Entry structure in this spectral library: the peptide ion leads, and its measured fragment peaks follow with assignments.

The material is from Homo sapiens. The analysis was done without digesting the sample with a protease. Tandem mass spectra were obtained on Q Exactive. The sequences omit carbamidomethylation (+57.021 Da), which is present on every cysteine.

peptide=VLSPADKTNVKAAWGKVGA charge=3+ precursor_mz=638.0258
peak(101.0697, 3)
peak(102.0552, 5)
peak(110.0713, 10)
peak(115.0869, 3)
peak(116.0706, 3)
peak(120.0806, 11)
peak(129.1019, 39) VG-CO internal
peak(136.0756, 28)
peak(147.0764, 3) y2
peak(157.0968, 5) VG internal
peak(159.0764, 3)
peak(159.0912, 5) immonium W
peak(173.1278, 3) LS-CO internal
peak(185.0916, 4) SP internal
peak(185.1643, 29) a2
peak(201.1230, 5) LS internal
peak(213.1594, 23) b2
peak(300.1909, 6) b3
peak(371.1548, 3) SPAD internal
peak(371.2384, 4)
peak(431.2592, 5) y5
peak(613.3459, 3)
peak(617.3378, 8) y6
peak(632.3475, 3) prec-NH3 3+
peak(665.3899, 4) y13 2+
peak(688.3732, 7) y7
peak(707.3977, 4)
peak(711.1138, 6)
peak(711.2577, 8)
peak(711.4007, 11) b7
peak(711.5447, 12)
peak(711.6873, 8)
peak(715.5463, 9)
peak(715.6855, 8)
peak(715.8308, 5)
peak(739.4170, 4)
peak(739.5530, 5)
peak(739.8484, 4)
peak(743.4174, 7)
peak(743.5627, 8)
peak(743.7071, 7)
peak(743.8513, 4)
peak(759.4131, 8) y8
peak(760.4267, 4)
peak(813.4146, 5)
peak(826.9630, 2)
peak(827.1274, 2)
peak(828.4305, 3)
peak(854.4640, 5)
peak(887.4988, 2) y9
peak(941.5159, 4)
peak(1083.5869, 4) y11-NH3
peak(1367.7401, 11)
peak(1454.7740, 11)
peak(1535.8018, 6)
peak(1553.8365, 9)
peak(1612.8704, 88) y16
peak(1667.8970, 8)
peak(1681.8893, 6) y17-H2O
peak(1682.8724, 4) y17-NH3
peak(1699.9073, 100) y17
peak(1733.2936, 4)
peak(1812.9862, 5) y18
peak(1912.0247, 61)
Confidence: near certain, 99%

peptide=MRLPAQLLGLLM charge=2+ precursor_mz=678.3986
peak(101.0691, 3) immonium Q
peak(110.0712, 7)
peak(120.0806, 23)
peak(127.0864, 2)
peak(129.1022, 24)
peak(133.0856, 6)
peak(136.0755, 10)
peak(143.1176, 3) LG-CO internal
peak(150.0577, 9) y1
peak(159.0911, 3)
peak(171.1123, 3) LG internal
peak(177.1119, 2)
peak(178.0527, 3)
peak(183.1490, 1) LP-CO internal
peak(187.1436, 1)
peak(199.1796, 3) LL-CO internal
peak(201.1224, 3)
peak(203.1024, 4)
peak(207.1126, 7)
peak(211.1431, 1) LP internal
peak(215.1383, 3)
peak(217.1350, 2)
peak(227.1744, 5) LL internal
peak(263.1412, 21) y2
peak(271.1219, 2) b2-NH3
peak(284.1962, 6) LLG internal
peak(288.1487, 3) b2
peak(311.1443, 2)
peak(369.2850, 2)
peak(401.2305, 2) b3
peak(410.2372, 2) LPAQ internal
peak(433.1340, 2)
peak(434.7465, 1)
peak(439.7663, 2)
peak(569.3218, 2) b5
peak(660.1637, 3)
peak(661.1519, 1)
peak(669.3822, 2) a6
peak(697.3802, 15) b6
peak(782.4761, 3)
peak(790.4163, 1)
peak(795.3937, 2)
peak(798.4107, 1)
peak(810.4637, 30) b7
peak(823.4981, 2)
peak(867.4871, 10)
peak(872.4651, 1)
peak(895.5487, 6) a8
peak(923.5453, 21) b8
peak(952.5653, 4)
peak(963.5447, 4) b9-NH3
peak(980.5687, 100) b9
peak(982.5542, 2)
peak(1025.5343, 1)
peak(1065.6608, 26) a10
peak(1075.6219, 1)
peak(1093.6514, 71) b10
peak(1095.6458, 2)
peak(1178.7258, 2)
peak(1179.7522, 1)
peak(1206.7397, 5) b11
peak(1207.7163, 3) y11-NH3
peak(1355.7795, 4) prec
peak(1431.8552, 3)
Confidence: near certain, 99%